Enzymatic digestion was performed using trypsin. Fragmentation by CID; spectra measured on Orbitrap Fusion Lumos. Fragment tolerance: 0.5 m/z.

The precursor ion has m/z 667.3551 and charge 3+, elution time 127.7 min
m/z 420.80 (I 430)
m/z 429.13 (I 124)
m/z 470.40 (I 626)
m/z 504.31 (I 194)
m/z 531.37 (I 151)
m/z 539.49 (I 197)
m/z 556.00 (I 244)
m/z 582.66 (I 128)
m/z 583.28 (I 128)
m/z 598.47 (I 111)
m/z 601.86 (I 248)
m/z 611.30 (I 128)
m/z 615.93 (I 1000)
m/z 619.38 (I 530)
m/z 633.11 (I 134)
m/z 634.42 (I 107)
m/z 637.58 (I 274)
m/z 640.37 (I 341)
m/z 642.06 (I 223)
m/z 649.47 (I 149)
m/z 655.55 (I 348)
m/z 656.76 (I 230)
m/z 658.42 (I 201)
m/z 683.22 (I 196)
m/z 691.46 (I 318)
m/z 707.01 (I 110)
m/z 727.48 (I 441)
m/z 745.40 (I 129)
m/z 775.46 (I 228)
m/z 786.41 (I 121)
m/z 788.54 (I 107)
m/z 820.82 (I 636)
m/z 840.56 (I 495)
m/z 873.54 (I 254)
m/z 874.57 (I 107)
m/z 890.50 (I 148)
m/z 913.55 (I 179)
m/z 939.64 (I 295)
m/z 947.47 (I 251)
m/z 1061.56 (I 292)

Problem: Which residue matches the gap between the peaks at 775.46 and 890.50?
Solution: Here the gap is 115.04, a match for aspartate (D) with its residue mass of 115.03.

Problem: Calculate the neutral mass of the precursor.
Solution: In daltons, 1999.043, from (m/z − 1.00728) × 3.

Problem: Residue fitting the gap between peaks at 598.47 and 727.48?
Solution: A difference of 129.01 is observed; it matches glutamate (E), residue mass 129.04.

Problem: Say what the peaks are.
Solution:
y4 504.31
y5 619.38
y7 775.46
y8 890.50
y9 947.47
y10 1061.56
y10^2 531.37
y12^2 637.58
b4 598.47
b5 727.48
b6 840.56
b6^2 420.80
b7 939.64
b7^2 470.40
b9^2 556.00
b11^2 642.06
b12^2 691.46
b16^2 913.55
b11-18^2 633.11

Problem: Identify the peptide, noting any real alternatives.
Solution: (tmt)-GTPLELVNGDGVDSEIR
Confidence: 0.99

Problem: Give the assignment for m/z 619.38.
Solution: m/z 619.38 is identified as y5, representing the last 5 residues (DSEIR), charge 1+.

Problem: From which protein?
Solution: Phosphatidylinositol 4-kinase beta (PI4KB, Q9UBF8), residues 72 to 88.